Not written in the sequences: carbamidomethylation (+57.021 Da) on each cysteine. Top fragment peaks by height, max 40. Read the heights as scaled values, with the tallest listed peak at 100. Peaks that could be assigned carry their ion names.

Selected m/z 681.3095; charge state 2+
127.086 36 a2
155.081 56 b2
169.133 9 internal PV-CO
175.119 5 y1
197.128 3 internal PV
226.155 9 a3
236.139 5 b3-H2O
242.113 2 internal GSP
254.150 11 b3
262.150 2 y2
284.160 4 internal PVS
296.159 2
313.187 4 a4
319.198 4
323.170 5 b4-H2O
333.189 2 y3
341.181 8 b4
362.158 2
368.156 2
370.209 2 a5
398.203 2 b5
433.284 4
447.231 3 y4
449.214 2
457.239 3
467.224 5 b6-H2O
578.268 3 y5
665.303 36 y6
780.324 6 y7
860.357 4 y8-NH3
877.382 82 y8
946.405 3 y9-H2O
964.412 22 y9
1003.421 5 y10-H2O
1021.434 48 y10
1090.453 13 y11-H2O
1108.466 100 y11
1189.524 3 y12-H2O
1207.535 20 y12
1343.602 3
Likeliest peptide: GPVSGSPDSMNASR, almost certain
Molecular formula: C53H88N18O22S; Theoretical neutral mass: 1360.6041 Da; Explained intensity: 96%; Cleavages seen: 12 of 13; Precursor neutral mass: 1360.604 Da; Stretches of unproven order: G1-P2

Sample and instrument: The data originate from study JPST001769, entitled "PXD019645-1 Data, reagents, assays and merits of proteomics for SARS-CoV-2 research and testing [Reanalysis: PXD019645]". Proteins were subjected to digestion with trypsin. For these measurements the instrument was Orbitrap Fusion Lumos.